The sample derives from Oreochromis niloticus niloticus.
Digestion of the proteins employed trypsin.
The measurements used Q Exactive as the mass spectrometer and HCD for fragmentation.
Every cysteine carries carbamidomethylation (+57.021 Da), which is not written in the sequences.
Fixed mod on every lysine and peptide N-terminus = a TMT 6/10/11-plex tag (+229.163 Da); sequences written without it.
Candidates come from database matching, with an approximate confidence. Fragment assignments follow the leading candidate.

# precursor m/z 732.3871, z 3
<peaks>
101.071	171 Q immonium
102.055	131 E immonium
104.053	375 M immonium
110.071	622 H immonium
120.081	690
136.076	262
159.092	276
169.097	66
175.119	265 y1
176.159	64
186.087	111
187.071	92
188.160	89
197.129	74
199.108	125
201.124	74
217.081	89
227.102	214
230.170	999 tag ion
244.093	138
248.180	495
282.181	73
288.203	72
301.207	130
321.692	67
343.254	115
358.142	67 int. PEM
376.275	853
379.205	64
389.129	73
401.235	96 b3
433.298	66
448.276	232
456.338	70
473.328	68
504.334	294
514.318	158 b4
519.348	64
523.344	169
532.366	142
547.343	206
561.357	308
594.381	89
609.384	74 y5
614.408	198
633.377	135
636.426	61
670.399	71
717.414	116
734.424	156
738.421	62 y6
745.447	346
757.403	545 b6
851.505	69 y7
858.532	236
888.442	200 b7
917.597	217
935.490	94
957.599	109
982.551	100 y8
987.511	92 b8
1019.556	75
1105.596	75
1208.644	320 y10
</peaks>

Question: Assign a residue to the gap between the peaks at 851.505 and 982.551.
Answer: For a gap of 131.046, the match is methionine (M), with residue mass 131.040.

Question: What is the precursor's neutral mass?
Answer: Using (m/z − 1.00728) × 3, the mass is 2194.139 Da.

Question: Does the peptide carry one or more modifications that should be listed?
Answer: No, none to report.

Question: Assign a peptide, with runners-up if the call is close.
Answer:
  GGGLQDMVPEMLEVVHVR: firm